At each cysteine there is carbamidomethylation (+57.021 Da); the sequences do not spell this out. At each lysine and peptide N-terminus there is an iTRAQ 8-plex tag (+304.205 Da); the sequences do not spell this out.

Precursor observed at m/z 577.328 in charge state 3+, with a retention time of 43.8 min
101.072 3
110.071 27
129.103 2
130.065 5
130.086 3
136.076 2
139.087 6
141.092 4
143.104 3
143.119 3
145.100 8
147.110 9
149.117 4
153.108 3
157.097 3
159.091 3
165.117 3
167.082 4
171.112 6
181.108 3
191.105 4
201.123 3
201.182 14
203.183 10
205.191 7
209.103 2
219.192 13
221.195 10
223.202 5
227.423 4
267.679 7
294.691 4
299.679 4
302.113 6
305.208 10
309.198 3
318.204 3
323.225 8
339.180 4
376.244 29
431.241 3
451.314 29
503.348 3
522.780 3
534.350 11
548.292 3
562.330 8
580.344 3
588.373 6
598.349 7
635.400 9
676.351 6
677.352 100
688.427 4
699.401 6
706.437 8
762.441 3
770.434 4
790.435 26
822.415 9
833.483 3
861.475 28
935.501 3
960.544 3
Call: AWDIAVATM[Oxidation]K
Probability: 0.99
PTMs: oxidation on M9 | Bonds covered: 9 of 9 | Neutral mass: 1728.962 Da
Labelled peaks: 159.091 -> imm(W) | 171.112 -> int(AV) | 267.679 -> y(2)-CH4SO++ | 299.679 -> y(2)++ | 302.113 -> int(WD) | 305.208 -> cleaved tag | 376.244 -> b(1)+ | 451.314 -> y(1)+ | 534.350 -> y(2)-CH4SO+ | 562.330 -> b(2)+ | 598.349 -> y(2)+ | 635.400 -> y(3)-CH4SO+ | 677.352 -> b(3)+ | 699.401 -> y(3)+ | 706.437 -> y(4)-CH4SO+ | 762.441 -> a(4)+ | 770.434 -> y(4)+ | 790.435 -> b(4)+ | 833.483 -> a(5)+ | 861.475 -> b(5)+ | 960.544 -> b(6)+

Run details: The specimen is from Capra hircus. The sample: strain: Anhui white goat; material: ovary; itraq mix: prepubertal and pubertal ovaries. enzyme=trypsin. The instrument used was Q Exactive HF.